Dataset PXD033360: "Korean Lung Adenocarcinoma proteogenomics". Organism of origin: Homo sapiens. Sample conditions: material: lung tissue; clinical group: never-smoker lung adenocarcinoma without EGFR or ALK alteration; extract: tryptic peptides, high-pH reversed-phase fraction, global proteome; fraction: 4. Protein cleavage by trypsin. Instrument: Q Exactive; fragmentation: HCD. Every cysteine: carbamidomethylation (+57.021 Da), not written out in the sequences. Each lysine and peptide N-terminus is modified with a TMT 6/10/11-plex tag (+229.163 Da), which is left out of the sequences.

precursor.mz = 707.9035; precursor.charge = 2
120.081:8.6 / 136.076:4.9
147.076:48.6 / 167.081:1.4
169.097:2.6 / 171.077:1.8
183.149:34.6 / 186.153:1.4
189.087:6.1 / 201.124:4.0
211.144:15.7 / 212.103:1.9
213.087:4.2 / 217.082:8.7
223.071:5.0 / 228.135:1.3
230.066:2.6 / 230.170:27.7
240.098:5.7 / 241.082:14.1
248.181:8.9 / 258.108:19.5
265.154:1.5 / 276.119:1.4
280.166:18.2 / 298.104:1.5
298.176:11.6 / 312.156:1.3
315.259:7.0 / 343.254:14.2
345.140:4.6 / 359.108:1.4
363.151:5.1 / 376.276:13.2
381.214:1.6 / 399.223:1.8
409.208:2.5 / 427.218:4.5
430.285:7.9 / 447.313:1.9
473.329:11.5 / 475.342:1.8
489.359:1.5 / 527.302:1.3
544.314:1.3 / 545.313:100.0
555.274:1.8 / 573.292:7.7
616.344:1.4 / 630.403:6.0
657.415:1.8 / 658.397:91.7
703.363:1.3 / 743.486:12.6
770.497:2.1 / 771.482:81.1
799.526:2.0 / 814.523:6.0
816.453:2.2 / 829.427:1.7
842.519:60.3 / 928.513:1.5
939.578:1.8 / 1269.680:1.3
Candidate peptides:
- LSDLLAPISEQ, confident, 99%
Mods: only the fixed ones; Elemental formula: C60[13C]4H108N13[15N]O21; Calculated mass: 1413.7918 Da; Precursor error: +0.5 ppm; Share of listed intensity explained: 84%; Source protein: Adenylyl cyclase-associated protein 1 (CAP1, Q01518); Residues the ladder does not order: none
Identified fragments: y1+ +Q at 147.08, y2+ +E at 276.12, y3+ +S at 363.15, y5+ +PI at 573.29, b1+ +L at 343.25, b2+ +S at 430.29, b3+ +D at 545.31, b4+ +L at 658.40, b5+ +L at 771.48, b6+ +A at 842.52, b7+ +P at 939.58, y2-H2O+ at 258.11, y3-H2O+ at 345.14, y5-H2O+ at 555.27, b3-H2O+ at 527.30, a1+ at 315.26, a4+ at 630.40, a5+ at 743.49, a6+ at 814.52, internal-AP at 169.10, internal-PI-CO at 183.15, internal-SE-CO at 189.09, internal-IS at 201.12, internal-PI at 211.14, internal-SE at 217.08, internal-PIS-H2O at 280.17, internal-PIS at 298.18, internal-PISE at 427.22, cleaved tag at 230.17